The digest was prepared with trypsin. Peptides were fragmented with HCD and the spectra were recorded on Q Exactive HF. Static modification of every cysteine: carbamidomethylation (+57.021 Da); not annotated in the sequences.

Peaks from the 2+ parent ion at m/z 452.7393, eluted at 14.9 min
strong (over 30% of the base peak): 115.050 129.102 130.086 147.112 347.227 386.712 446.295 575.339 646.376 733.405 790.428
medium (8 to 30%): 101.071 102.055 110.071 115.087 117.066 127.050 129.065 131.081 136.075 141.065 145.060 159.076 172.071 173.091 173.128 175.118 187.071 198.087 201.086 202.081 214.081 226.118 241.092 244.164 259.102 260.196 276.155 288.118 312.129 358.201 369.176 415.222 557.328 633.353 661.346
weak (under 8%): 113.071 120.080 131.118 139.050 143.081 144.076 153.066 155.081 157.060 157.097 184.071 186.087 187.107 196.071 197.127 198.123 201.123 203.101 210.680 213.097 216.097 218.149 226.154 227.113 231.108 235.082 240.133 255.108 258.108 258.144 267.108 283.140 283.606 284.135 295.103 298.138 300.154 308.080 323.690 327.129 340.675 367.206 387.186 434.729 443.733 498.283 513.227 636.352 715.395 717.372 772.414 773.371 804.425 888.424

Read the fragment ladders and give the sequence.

The precursor at m/z 452.7393, charge 2+, has a neutral mass of 903.464 Da.

y ladder, starting at 19.018 for water plus a proton, read from the C-terminus:
y1 147.112: +128.094 = K
y2 260.196: +113.084 = L/I
y3 347.227: +87.031 = S
y4 446.295: +99.068 = V
y5 575.339: +129.044 = E
y6 646.376: +71.037 = A
y7 733.405: +87.029 = S
y8 790.428: +57.023 = G
Interval from the last y ion to the full peptide (MH+): 114.04 = perhaps N, or G + G

From the N-terminus, the b series, with one proton (1.007) as its origin:
b(n) 115.050: +114.043 = perhaps N, or G + G
b(n) 172.071: +57.021 = G
b(n) 259.102: +87.031 = S

What the steps support is {114.043}GSAEVSLK; they leave the rest open. Leu and Ile weigh the same, so both are written L.

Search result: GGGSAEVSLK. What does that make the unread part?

114.043 Da is GG, whose residues add up to 114.043.
The whole peptide comes to 903.466 Da, against 903.464 measured.

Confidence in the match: 0.99
Annotation:
* 147.112 = y1
* 260.196 = y2
* 347.227 = y3
* 446.295 = y4
* 575.339 = y5
* 646.376 = y6
* 323.690 = y6 2+
* 733.405 = y7
* 367.206 = y7 2+
* 790.428 = y8
* 115.050 = b2
* 172.071 = b3
* 259.102 = b4
* 129.102 = y1-H2O
* 130.086 = y1-NH3
* 557.328 = y5-H2O
* 715.395 = y7-H2O
* 358.201 = y7-H2O 2+
* 772.414 = y8-H2O
* 386.712 = y8-H2O 2+
* 415.222 = y9-H2O 2+
* 241.092 = b4-H2O
* 312.129 = b5-H2O
* 144.076 = a3
* 231.108 = a4
* 443.733 = p-H2O 2+
* 117.066 = int(GS-CO)
* 127.050 = int(GS-H2O)
* 131.081 = int(SA-CO)
* 141.065 = int(SA-H2O)
* 145.060 = int(GS)
* 159.076 = int(SA)
* 173.091 = int(AE-CO)
* 173.128 = int(SL-CO)
* 184.071 = int(GGS-H2O)
* 187.107 = int(VS)
* 198.087 = int(GSA-H2O)
* 201.086 = int(AE)
* 201.123 = int(SL)
* 202.081 = int(GGS)
* 216.097 = int(GSA)
* 288.118 = int(SAE)
* 300.154 = int(AEV)
* 387.186 = int(SAEV)
* 102.055 = Imm-E